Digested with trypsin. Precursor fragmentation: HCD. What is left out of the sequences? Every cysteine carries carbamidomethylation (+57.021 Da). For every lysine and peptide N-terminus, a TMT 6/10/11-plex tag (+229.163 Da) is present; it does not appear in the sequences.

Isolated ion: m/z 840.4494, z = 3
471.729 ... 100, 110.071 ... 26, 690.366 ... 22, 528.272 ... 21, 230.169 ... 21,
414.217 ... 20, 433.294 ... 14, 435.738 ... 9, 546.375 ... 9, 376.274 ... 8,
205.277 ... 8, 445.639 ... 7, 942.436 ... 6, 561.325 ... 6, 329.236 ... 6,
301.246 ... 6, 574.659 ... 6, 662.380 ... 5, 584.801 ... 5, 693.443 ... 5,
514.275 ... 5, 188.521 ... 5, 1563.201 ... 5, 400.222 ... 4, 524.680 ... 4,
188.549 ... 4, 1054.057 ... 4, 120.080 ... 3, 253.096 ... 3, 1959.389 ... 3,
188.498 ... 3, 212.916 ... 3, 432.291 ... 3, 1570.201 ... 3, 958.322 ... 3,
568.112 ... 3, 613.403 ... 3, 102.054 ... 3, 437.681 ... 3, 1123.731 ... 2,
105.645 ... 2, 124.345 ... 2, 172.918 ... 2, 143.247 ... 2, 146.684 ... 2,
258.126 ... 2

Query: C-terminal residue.
Residue: lysine (K).

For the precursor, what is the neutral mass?
The calculation (m/z − 1.00728) × 3 returns 2518.326 Da.

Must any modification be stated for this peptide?
No, there is none to report.

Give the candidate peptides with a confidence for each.
VMTEHDLLAVACEQFLGK
Assignment confidence: 99%
Close rivals: none

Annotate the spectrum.
b6++ (471.73) | H immonium (110.07) | b4 (690.37) | b7++ (528.27) | cleaved tag (230.17) | b5++ (414.22) | y2 (433.29) | y3 (546.38) | y1 (376.27) | b6 (942.44) | b3 (561.33) | b1 (329.24) | a1 (301.25) | a4 (662.38) | b8++ (584.80) | y4 (693.44) | F immonium (120.08) | int(HD) (253.10) | a2 (432.29) | E immonium (102.05)

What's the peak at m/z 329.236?
Assignment for m/z 329.236: b1, i.e. the first residue (V), charge 1+.

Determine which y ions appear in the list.
y1, y2, y3 and y4.

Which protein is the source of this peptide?
Flotillin (FLOT2, A0A671UHA0), residues 77 to 94.